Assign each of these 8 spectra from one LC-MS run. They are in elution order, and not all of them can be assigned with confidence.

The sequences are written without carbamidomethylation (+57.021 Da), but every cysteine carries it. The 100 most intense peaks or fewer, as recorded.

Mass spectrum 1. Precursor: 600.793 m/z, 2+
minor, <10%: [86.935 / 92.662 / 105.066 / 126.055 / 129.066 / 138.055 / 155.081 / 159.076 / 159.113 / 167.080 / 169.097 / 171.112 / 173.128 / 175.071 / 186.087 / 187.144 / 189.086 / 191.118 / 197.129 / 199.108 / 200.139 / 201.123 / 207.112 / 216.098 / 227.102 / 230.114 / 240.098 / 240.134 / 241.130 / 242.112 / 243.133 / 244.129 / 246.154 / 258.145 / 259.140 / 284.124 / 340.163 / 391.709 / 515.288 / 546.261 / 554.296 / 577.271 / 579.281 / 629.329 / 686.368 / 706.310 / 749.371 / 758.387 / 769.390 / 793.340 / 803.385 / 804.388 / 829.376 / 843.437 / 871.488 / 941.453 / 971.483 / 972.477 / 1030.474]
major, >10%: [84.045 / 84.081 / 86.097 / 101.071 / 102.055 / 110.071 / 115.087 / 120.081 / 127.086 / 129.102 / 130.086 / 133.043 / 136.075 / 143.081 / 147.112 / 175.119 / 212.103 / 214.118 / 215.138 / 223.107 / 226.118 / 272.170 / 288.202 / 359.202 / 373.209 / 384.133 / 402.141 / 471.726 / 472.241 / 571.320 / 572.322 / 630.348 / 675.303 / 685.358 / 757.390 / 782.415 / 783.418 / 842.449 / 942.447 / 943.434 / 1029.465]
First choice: (carb)-KSCPNPGEIR
Confidence: favoured, 65%
Lower-ranked matches: K(carb)SCPNPGEIR - outside chance, 20%
Same sequence; the site is what is uncertain.
Fragment assignments for the first candidate: 84.045: E-H2O immonium; 84.081: K-NH3 immonium; 86.097: L/I immonium; 102.055: E immonium; 133.043: C(cam) immonium; 175.119: y1+; 241.130: b2-H2O+; 242.112: b2-NH3+; 259.140: b2+; 284.124: internal PGE; 288.202: y2+; 391.709: y7++; 402.141: b3-NH3+; 471.726: y8++; 554.296: y5-NH3+; 571.320: y5+; 572.322: y5+ isotope; 685.358: y6+; 782.415: y7+; 783.418: y7+ isotope; 942.447: y8+; 1029.465: y9+; 1030.474: y9+ isotope

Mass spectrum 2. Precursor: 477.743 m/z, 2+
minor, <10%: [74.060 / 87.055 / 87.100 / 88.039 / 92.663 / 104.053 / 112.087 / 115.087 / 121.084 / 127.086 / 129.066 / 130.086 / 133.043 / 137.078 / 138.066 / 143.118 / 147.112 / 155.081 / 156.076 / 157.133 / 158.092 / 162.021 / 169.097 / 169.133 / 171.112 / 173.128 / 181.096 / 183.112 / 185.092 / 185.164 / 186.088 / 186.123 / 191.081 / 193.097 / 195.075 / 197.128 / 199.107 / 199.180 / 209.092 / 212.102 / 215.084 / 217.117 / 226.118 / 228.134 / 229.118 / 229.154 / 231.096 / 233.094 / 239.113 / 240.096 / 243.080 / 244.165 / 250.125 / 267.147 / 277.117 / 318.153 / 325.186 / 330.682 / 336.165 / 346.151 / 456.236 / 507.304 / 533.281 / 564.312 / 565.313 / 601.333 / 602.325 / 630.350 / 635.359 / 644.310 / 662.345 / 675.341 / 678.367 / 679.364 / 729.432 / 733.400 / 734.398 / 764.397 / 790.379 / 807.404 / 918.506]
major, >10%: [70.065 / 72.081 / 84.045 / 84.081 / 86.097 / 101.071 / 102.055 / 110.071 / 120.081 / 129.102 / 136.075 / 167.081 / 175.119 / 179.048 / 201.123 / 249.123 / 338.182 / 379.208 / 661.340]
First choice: FEQK(carb)GFR
Confidence: outside chance, 35%
Lower-ranked matches: (carb)-FEQKGFR - outside chance, 5%
Same sequence; the site is what is uncertain.
Fragment assignments for the first candidate: 84.045: E-H2O immonium; 101.071: Q immonium; 102.055: E immonium; 112.087: R-NH3 immonium; 120.081: F immonium; 121.084: F immonium isotope; 158.092: y1-NH3+; 175.119: y1+; 249.123: a2+; 250.125: a2+ isotope; 267.147: y4-NH3++; 277.117: b2+; 379.208: y3+; 533.281: y4-NH3+; 661.340: y5-NH3+; 662.345: y5-NH3+ isotope; 678.367: y5+; 679.364: y5+ isotope; 790.379: y6-NH3+; 807.404: y6+

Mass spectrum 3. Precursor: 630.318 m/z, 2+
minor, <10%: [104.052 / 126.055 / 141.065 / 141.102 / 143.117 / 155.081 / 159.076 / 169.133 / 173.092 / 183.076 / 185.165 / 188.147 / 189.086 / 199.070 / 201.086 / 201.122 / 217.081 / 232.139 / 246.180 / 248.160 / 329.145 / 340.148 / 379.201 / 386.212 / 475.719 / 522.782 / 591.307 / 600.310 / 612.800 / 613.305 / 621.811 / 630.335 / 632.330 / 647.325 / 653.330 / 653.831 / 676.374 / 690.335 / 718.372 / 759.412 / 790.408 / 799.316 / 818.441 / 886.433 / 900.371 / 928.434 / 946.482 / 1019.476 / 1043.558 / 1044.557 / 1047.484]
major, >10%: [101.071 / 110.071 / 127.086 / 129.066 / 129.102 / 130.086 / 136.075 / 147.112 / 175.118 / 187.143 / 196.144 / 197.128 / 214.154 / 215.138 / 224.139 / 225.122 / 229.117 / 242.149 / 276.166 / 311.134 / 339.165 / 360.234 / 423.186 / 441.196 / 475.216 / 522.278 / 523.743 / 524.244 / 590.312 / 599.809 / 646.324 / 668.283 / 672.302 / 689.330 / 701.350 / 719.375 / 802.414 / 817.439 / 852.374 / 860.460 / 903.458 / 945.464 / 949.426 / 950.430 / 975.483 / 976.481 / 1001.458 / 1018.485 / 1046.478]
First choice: QLDTLGNDK(carb)GR
Confidence: favoured, 75%
Fragment assignments: 101.071: a1+; 175.118: y1+; 214.154: a2+; 224.139: b2-H2O+; 225.122: b2-NH3+; 232.139: y2+; 242.149: b2+; 339.165: b3-H2O+; 340.148: b3-NH3+; 386.212: y3-NH3+; 441.196: b4-NH3+; 621.811: precursor-NH3++; 672.302: y6-NH3+; 689.330: y6+; 690.335: y6+ isotope; 802.414: y7+; 886.433: y8-NH3+; 903.458: y8+; 1001.458: y9-NH3+; 1018.485: y9+

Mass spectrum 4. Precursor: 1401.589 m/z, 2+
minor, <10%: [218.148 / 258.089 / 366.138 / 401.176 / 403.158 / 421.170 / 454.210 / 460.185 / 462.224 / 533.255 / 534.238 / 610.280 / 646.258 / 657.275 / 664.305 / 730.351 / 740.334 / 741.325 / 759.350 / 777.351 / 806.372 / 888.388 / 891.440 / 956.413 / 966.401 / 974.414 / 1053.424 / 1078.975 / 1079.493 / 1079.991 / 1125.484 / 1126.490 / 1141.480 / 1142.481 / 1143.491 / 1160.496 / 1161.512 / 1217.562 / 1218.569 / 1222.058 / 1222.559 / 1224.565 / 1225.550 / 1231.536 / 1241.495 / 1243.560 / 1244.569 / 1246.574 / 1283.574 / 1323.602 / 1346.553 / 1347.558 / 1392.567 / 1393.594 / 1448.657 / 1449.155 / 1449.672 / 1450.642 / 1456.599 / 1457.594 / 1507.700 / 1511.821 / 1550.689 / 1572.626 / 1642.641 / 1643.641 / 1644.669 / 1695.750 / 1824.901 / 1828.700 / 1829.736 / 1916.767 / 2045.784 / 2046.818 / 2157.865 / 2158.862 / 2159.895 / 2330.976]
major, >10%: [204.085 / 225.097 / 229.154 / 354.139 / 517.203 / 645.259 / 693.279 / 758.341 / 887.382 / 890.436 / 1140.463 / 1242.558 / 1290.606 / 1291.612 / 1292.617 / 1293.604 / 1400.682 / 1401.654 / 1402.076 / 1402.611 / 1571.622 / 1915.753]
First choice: unidentified

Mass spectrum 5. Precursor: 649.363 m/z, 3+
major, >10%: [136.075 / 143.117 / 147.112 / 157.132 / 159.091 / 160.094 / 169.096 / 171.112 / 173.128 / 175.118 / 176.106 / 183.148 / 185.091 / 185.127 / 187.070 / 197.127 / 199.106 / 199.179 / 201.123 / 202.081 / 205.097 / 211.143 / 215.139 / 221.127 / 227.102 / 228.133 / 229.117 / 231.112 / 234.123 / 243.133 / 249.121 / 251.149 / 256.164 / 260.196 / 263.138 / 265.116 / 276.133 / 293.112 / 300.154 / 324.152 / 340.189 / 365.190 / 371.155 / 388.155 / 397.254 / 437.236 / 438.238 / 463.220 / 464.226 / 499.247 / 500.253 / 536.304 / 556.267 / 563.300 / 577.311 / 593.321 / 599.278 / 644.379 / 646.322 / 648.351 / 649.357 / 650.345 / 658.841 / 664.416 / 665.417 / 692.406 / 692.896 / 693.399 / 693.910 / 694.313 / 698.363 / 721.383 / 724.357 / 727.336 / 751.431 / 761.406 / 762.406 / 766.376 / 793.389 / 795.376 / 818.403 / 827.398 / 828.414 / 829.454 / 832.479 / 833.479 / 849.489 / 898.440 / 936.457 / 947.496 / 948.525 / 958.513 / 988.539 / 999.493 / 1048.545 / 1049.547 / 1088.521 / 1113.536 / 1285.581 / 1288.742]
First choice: AVYEVPPELVGQPAVHLK
Confidence: secure, 99%
Elemental formula: C91H144N22O25
Backbone bonds with an ion: 8 of 17
Order not shown by the fragments: A1-V2, Y3-E4, P6-V10, G11-Q12, P13-V15
Fragment assignments: 136.075: Y immonium; 143.117: a2+; 147.112: y1+; 171.112: b2+; 260.196: y2+; 397.254: y3+; 463.220: b4+; 649.357: precursor+++; 664.416: y6+; 665.417: y6+ isotope; 692.896: y13++; 693.399: y13++ isotope; 849.489: y8+

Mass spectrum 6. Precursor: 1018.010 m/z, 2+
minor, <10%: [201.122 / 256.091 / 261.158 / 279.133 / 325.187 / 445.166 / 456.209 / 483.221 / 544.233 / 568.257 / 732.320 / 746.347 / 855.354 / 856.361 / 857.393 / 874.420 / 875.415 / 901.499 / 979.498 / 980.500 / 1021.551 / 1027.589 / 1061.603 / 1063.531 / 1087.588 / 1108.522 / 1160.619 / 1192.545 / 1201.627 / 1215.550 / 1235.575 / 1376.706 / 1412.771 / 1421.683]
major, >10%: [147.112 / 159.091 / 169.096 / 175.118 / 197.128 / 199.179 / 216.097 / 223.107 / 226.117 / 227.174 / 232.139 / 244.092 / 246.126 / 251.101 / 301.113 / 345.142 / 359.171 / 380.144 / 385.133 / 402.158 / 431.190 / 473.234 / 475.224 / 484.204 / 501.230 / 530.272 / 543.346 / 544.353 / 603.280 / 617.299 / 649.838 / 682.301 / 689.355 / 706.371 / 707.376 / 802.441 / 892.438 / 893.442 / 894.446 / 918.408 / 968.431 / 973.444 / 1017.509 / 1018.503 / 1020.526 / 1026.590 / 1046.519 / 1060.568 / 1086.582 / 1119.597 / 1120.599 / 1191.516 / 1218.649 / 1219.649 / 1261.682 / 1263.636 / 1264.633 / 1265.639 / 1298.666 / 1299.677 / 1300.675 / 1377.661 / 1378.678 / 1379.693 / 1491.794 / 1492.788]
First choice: none found

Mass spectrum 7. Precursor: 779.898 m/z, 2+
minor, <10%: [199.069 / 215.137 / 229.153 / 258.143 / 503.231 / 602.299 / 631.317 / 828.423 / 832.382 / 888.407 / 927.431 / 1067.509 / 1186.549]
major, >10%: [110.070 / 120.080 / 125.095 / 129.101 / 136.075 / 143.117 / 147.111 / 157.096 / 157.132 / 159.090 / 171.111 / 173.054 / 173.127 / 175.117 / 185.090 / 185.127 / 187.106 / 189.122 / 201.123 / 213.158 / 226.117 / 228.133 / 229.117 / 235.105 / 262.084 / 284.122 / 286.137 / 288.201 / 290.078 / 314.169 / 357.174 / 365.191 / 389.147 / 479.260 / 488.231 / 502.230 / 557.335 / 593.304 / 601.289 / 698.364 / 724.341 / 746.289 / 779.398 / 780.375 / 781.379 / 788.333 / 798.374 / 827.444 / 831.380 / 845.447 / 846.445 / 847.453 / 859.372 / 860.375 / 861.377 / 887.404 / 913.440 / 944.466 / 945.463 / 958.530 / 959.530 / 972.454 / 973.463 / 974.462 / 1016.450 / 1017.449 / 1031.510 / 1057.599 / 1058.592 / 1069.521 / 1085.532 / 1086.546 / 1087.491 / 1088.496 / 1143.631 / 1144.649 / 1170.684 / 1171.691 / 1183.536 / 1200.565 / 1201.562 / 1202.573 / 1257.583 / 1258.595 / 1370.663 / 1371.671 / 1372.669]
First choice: IAEYMNHLIDIGVA
Confidence: secure, 99%
Elemental formula: C70H111N17O21S
Backbone bonds with an ion: 7 of 13
Order not shown by the fragments: I1-A2, Y4-H7, I11-G12, V13-A14
Fragment assignments: 110.070: H immonium; 136.075: Y immonium; 157.132: a2+; 171.111: y2-H2O+; 185.127: b2+; 189.122: y2+; 228.133: y3-H2O+; 286.137: internal DIG; 314.169: b3+; 365.191: internal NHL; 479.260: internal HLID; 831.380: a7+; 832.382: a7+ isotope; 859.372: b7+; 860.375: b7+ isotope; 861.377: b7+ 2nd isotope; 972.454: b8+; 973.463: b8+ isotope; 974.462: b8+ 2nd isotope; 1085.532: b9+; 1183.536: b10-NH3+; 1200.565: b10+; 1201.562: b10+ isotope; 1202.573: b10+ 2nd isotope; 1370.663: b12+; 1371.671: b12+ isotope; 1372.669: b12+ 2nd isotope

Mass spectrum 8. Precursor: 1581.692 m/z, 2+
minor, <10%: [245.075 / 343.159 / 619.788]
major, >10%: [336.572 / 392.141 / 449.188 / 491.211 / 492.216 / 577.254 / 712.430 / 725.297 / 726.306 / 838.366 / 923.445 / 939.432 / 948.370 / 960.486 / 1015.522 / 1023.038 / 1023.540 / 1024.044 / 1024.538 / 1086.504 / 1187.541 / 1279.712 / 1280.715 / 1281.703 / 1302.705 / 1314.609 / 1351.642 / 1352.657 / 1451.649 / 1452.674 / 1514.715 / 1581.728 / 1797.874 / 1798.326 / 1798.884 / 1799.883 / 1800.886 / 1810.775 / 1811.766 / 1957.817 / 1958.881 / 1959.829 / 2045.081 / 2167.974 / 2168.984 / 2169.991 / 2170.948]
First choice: IEDENDNYPIFTEETYTFTIFENCR isolated at M+2
Confidence: probable, 85%
Elemental formula: C140H198N32O50S
Backbone bonds with an ion: 10 of 24
Order not shown by the fragments: I1-Y8, P9-I10, F11-T12, E13-T15, F21-E22, N23-R25
Fragment assignments: 449.188: y3+; 725.297: y5+; 726.306: y5+ isotope; 838.366: y6+; 939.432: y7+; 1086.504: y8+; 1187.541: y9+; 1451.649: b12+; 1810.775: b15+; 1811.766: b15+ isotope; 1957.817: y15+; 2167.974: y17+; 2168.984: y17+ isotope; 2169.991: y17+ 2nd isotope

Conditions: The specimen is from Homo sapiens. The sample: material: saliva. The peptides result from digestion with trypsin. Instrument: Q Exactive (fragmentation by HCD).